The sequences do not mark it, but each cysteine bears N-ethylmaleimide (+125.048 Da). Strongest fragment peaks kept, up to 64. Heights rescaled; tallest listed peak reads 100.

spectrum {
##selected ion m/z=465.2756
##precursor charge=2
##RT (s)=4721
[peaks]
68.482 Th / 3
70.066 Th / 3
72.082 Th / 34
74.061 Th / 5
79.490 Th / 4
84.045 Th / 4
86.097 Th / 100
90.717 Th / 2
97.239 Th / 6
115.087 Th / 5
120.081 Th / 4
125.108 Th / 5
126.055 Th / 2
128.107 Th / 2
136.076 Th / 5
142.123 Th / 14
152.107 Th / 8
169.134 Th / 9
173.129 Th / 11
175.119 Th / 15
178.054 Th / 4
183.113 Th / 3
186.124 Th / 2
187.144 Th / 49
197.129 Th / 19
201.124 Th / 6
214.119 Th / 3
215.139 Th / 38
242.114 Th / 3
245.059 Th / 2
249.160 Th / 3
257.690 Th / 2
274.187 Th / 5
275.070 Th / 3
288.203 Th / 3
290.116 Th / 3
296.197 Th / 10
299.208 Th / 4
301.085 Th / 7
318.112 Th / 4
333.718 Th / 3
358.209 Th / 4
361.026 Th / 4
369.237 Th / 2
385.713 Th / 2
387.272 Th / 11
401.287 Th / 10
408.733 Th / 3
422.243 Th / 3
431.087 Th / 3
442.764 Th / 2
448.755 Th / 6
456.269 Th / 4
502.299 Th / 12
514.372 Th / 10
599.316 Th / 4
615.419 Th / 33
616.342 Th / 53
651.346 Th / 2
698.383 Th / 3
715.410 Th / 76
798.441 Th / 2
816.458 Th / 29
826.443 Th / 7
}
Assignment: LTVNDLVR
Probability: 0.99
Competing matches: none
Mods: none | Formula: C40H72N12O13 | Cleavages seen: 7 of 7 | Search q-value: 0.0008
Peak identities: {"175.12": "y1", "274.19": "y2", "387.27": "y3", "502.30": "y4", "616.34": "y5", "715.41": "y6", "358.21": "y6²⁺", "816.46": "y7", "408.73": "y7²⁺", "215.14": "b2", "599.32": "y5-NH3", "698.38": "y6-NH3", "798.44": "y7-H2O", "197.13": "b2-H2O", "296.20": "b3-H2O", "187.14": "a2", "456.27": "precursor-H2O²⁺", "173.13": "int(TV-CO)", "183.11": "int(TV-H2O)", "186.12": "int(VN-CO)", "201.12": "int(TV)", "214.12": "int(VN)", "72.08": "imm(V)", "74.06": "imm(T)", "86.10": "imm(L/I)"}

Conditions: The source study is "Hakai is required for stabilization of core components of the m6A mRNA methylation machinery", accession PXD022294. Species sampled: Drosophila melanogaster. Peptides were generated by digestion with trypsin. Spectra were recorded on Q Exactive Plus using HCD fragmentation.